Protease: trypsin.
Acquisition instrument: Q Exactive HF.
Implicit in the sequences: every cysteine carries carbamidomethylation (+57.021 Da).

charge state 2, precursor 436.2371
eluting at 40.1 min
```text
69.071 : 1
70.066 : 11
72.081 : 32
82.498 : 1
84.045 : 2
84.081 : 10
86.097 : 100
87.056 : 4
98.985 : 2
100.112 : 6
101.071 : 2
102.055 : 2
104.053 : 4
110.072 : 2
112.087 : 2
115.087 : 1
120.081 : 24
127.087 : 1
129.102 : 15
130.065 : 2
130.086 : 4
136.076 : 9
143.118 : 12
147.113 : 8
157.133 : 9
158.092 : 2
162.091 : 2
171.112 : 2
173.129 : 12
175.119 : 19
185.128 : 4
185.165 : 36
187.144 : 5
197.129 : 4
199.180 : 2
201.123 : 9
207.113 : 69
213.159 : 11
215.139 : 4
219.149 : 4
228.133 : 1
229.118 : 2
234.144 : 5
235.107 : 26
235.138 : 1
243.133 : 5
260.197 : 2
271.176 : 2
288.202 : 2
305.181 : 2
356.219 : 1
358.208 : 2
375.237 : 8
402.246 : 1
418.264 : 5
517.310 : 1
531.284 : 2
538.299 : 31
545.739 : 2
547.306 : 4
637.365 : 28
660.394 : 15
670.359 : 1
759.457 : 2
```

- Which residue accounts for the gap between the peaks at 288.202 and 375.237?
  The two peaks differ by 87.035; this matches serine (S), residue mass 87.032.

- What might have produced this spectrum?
  SFVYSLR (95%)

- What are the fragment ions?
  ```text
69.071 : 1 [none]
70.066 : 11 [none]
72.081 : 32 [immonium V]
82.498 : 1 [none]
84.045 : 2 [none]
84.081 : 10 [none]
86.097 : 100 [immonium L/I]
87.056 : 4 [none]
98.985 : 2 [none]
100.112 : 6 [none]
101.071 : 2 [none]
102.055 : 2 [none]
104.053 : 4 [none]
110.072 : 2 [none]
112.087 : 2 [immonium R-NH3]
115.087 : 1 [none]
120.081 : 24 [immonium F]
127.087 : 1 [none]
129.102 : 15 [none]
130.065 : 2 [none]
130.086 : 4 [none]
136.076 : 9 [immonium Y]
143.118 : 12 [none]
147.113 : 8 [none]
157.133 : 9 [none]
158.092 : 2 [y(1)-NH3]
162.091 : 2 [none]
171.112 : 2 [none]
173.129 : 12 [internal SL-CO]
175.119 : 19 [y(1)]
185.128 : 4 [none]
185.165 : 36 [none]
187.144 : 5 [none]
197.129 : 4 [none]
199.180 : 2 [none]
201.123 : 9 [internal SL]
207.113 : 69 [a(2)]
213.159 : 11 [none]
215.139 : 4 [none]
219.149 : 4 [none]
228.133 : 1 [none]
229.118 : 2 [none]
234.144 : 5 [none]
235.107 : 26 [b(2)]
235.138 : 1 [none]
243.133 : 5 [none]
260.197 : 2 [none]
271.176 : 2 [y(2)-NH3]
288.202 : 2 [y(2)]
305.181 : 2 [none]
356.219 : 1 [none]
358.208 : 2 [y(3)-NH3]
375.237 : 8 [y(3)]
402.246 : 1 [none]
418.264 : 5 [none]
517.310 : 1 [none]
531.284 : 2 [none]
538.299 : 31 [y(4)]
545.739 : 2 [none]
547.306 : 4 [none]
637.365 : 28 [y(5)]
660.394 : 15 [none]
670.359 : 1 [none]
759.457 : 2 [none]
```

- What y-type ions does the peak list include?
  y1, y2, y3, y4 and y5.

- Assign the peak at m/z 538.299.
  m/z 538.299 represents y(4), namely the last 4 residues (YSLR), charge 1+.